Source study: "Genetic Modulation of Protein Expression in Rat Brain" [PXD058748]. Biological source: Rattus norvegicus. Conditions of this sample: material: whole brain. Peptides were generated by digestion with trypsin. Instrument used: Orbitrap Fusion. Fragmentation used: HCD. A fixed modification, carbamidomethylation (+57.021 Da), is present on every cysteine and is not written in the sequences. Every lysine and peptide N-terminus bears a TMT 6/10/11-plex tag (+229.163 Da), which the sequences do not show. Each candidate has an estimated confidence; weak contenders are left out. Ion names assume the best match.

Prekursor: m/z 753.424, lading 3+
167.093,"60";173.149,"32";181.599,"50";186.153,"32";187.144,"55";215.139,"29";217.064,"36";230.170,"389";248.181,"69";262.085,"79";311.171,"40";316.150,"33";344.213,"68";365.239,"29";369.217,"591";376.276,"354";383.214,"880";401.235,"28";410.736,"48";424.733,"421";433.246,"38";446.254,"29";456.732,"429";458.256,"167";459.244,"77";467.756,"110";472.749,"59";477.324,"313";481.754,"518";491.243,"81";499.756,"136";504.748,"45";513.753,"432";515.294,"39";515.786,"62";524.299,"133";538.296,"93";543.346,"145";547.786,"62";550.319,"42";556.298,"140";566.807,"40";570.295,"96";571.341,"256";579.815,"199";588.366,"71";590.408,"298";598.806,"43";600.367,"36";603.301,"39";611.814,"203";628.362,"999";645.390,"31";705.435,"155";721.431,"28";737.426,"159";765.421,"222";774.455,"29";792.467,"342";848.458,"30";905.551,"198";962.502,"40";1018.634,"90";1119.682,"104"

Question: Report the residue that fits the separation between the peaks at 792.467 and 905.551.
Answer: gap=113.084; residue=leucine or isoleucine (L/I); residue mass=113.084

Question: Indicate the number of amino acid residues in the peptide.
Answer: The peptide is 17 residues long.

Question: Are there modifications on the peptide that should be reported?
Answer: Yes, the following: oxidation on M7.

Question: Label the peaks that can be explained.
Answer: y1 = 376.276; y2 = 477.324; y3 = 590.408; y4 = 705.435; y5 = 792.467; y6 = 905.551; y7 = 1018.634; y8 = 1119.682; b1 = 344.213; b2 = 401.235; b3 = 458.256; b4 = 571.341; b5 = 628.362; b6 = 765.421; b6^2 = 383.214; b7^2 = 456.732; b8^2 = 513.753; b9^2 = 570.295; y5-H2O = 774.455; b7-CH4SO = 848.458; b8-CH4SO = 962.502; b8-H2O^2 = 504.748; b10-H2O^2 = 611.814; a4 = 543.346; a5 = 600.367; a6 = 737.426; int. IT-CO = 187.144; int. IT = 215.139; int. M(ox)N = 262.085; int. LSD = 316.150; intact tag = 230.170

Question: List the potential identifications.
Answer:
* NGGLGHM(ox)NITLLSDLTK (0.99)